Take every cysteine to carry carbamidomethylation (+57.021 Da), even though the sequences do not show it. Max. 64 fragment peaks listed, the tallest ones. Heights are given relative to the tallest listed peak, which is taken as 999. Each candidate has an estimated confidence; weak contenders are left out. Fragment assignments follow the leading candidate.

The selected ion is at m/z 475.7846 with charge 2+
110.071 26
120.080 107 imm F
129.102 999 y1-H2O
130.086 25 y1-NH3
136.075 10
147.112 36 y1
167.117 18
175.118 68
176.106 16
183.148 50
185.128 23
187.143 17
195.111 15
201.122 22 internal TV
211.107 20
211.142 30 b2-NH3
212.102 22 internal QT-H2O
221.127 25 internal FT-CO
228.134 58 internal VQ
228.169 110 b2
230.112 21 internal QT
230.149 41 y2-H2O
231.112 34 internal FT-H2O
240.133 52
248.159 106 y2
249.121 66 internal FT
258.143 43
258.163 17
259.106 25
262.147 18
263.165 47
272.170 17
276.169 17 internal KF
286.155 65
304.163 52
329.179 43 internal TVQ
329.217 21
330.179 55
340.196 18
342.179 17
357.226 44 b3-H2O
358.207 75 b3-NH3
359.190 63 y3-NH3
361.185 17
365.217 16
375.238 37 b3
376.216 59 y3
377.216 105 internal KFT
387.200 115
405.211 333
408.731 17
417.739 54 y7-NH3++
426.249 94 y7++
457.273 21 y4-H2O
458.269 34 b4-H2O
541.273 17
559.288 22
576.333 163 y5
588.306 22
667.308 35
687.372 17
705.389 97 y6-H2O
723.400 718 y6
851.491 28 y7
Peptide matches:
1. VKFTVQTK, 0.99
Modifications: none
Theoretical neutral mass: 949.5597 Da
Precursor error: -5.3 ppm
Explained intensity: 72%
Species: Homo sapiens

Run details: The sample is from Homo sapiens. Digestion: trypsin. Fragmented using HCD.